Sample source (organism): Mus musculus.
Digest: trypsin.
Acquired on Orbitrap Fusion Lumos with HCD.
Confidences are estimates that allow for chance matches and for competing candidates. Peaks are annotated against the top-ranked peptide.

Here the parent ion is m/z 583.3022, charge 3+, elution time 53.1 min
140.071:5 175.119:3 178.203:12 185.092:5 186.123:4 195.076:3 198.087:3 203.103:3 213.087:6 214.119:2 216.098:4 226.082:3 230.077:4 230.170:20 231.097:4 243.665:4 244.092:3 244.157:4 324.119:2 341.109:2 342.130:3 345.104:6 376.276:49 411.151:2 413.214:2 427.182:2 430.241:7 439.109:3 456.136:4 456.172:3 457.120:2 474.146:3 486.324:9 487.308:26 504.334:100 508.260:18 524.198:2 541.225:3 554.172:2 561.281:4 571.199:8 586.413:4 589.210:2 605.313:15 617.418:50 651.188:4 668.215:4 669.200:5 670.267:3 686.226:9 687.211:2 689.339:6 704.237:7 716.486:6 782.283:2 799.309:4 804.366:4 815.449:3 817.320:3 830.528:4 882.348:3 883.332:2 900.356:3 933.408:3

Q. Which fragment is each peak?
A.
- y1 +K[TMT6plex], 376.276
- y2 +Q, 504.334
- y3 +I, 617.418
- y4 +V, 716.486
- y5 +N, 830.528
- b2 +ET, 231.097
- b5 +END, 589.210
- b6 +D, 704.237
- b7 +L, 817.320
- y2-H2O, 486.324
- y2-NH3, 487.308
- y2-NH3++, 244.157
- b2-H2O, 213.087
- b3-H2O, 342.130
- b4-H2O, 456.172
- b5-H2O, 571.199
- b6-H2O, 686.226
- b6-NH3, 687.211
- b7-H2O, 799.309
- b8-H2O, 900.356
- a2, 203.103
- int NV-CO, 186.123
- int TN-H2O, 198.087
- int NV, 214.119
- int TN, 216.098
- int EN-H2O, 226.082
- int ND, 230.077
- int EN, 244.092
- int NDD, 345.104
- int ENDD, 474.146
- intact tag, 230.170

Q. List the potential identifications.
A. ETENDDLTNVIQK[TMT6plex] [secure]

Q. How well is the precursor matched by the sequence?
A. The theoretical value, m/z 583.3019, yields a relative error of +0.5 ppm.

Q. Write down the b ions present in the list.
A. b2, b5, b6 and b7.

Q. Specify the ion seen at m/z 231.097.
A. m/z 231.097 is assigned as b2, that is, the first 2 residues (ET), charge 1+.

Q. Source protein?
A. Importin-7 (Ipo7, Q9EPL8), residues 552 to 564.